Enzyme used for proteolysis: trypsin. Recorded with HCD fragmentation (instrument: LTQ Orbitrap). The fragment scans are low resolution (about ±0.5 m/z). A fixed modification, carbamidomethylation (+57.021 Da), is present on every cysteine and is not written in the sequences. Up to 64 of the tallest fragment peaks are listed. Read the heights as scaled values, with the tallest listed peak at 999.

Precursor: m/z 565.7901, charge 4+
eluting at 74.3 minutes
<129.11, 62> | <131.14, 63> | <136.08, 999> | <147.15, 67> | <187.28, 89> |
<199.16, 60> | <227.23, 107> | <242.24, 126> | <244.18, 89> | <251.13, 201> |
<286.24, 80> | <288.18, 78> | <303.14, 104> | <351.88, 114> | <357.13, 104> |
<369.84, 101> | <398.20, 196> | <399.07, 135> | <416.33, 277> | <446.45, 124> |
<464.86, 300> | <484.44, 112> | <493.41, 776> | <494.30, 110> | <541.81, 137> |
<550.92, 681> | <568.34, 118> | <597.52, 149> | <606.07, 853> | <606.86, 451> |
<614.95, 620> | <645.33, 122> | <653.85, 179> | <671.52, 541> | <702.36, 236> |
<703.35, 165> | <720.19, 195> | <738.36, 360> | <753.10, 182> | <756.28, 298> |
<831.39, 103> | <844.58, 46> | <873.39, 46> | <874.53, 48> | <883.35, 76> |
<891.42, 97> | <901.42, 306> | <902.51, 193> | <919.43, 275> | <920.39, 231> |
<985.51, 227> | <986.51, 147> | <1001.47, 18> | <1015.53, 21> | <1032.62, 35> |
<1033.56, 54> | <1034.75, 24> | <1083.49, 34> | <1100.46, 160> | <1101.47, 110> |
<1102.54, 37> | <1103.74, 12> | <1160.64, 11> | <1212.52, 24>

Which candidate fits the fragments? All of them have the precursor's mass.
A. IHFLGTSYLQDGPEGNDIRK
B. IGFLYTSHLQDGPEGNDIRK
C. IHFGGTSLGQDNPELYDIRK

(A)
In terms of matched b and y ions, the counts are 23 for A, 17 for B and 8 for C.

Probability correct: 0.99
Explained peaks:
129.11  y1-H2O
136.08  Y immonium
147.15  y1
251.13  b2
286.24  y2-NH3
303.14  y2
351.88  y6++
398.20  b3
416.33  y3 or y7++
464.86  y8++
493.41  y9++
541.81  y10-H2O++
550.92  y10++
568.34  b5
614.95  y11++
645.33  y5
671.52  y12++
702.36  y6
738.36  b7-H2O
753.10  y13++
756.28  b7
831.39  y7
891.42  a8
901.42  b8-H2O
902.51  b8-H2O isotope
919.43  b8
985.51  y9
986.51  y9 isotope
1015.53  b9-NH3
1032.62  b9
1083.49  y10-NH3
1100.46  y10
1101.47  y10 isotope
1160.64  b10